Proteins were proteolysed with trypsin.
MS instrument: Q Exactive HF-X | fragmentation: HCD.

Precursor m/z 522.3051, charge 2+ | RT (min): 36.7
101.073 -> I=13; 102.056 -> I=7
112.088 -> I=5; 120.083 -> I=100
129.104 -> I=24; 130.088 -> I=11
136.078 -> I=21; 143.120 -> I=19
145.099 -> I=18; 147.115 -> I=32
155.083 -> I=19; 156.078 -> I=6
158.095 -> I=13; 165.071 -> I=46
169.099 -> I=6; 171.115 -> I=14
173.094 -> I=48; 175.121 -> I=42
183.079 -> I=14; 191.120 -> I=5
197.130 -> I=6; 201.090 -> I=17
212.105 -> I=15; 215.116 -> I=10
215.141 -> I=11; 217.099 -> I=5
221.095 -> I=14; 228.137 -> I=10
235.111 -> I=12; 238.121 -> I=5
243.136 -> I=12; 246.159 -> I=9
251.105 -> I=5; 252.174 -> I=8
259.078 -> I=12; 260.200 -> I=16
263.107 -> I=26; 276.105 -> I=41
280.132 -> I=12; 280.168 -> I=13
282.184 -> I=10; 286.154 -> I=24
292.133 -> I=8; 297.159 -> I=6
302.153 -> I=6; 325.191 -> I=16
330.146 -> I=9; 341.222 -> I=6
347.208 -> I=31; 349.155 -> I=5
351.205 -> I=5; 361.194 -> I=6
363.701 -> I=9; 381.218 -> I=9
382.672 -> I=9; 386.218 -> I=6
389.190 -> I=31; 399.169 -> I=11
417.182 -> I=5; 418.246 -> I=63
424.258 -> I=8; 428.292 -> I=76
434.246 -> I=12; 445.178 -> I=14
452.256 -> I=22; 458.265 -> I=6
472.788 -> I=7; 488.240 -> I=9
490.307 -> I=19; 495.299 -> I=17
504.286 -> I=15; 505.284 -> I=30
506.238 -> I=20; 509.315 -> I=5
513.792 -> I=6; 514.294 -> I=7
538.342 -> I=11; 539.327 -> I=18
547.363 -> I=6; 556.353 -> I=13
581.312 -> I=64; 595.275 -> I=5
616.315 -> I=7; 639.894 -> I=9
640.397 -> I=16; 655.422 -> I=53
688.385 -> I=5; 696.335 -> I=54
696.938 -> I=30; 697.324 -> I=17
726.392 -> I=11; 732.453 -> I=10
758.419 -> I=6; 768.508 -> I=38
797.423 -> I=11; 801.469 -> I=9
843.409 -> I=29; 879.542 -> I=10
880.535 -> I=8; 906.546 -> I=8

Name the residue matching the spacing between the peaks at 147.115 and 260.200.
Difference 113.085, in line with leucine or isoleucine (L/I) (residue mass 113.084).

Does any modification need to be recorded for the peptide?
Yes. What should be reported: oxidation on M1.

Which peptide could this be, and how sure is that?
M(ox)QIVQPALK - near certain, 99%

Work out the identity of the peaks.
101.07	imm(Q)
129.10	y1-H2O
130.09	y1-NH3
147.12	y1
212.11	b2-CH4SO
259.08	b2-NH3
260.20	y2
276.11	b2
282.18	int PAL
297.16	int QPA
325.19	b3-CH4SO
341.22	int QIV
361.19	a3
389.19	b3
424.26	b4-CH4SO
428.29	y4
490.31	precursor-CH4SO(2+)
513.79	precursor-NH3(2+)
514.29	precursor-NH3(2+) iso1
539.33	y5-NH3
556.35	y5
616.32	b5
655.42	y6
768.51	y7
879.54	y8-NH3
Probable second peptide in the scan: EAFDYATAR (2+, m/z 522.25): y1 175.12, b2 201.09, y2 246.16, y3 347.21, y4 418.25, y5 581.31, y6 696.34, y7 843.41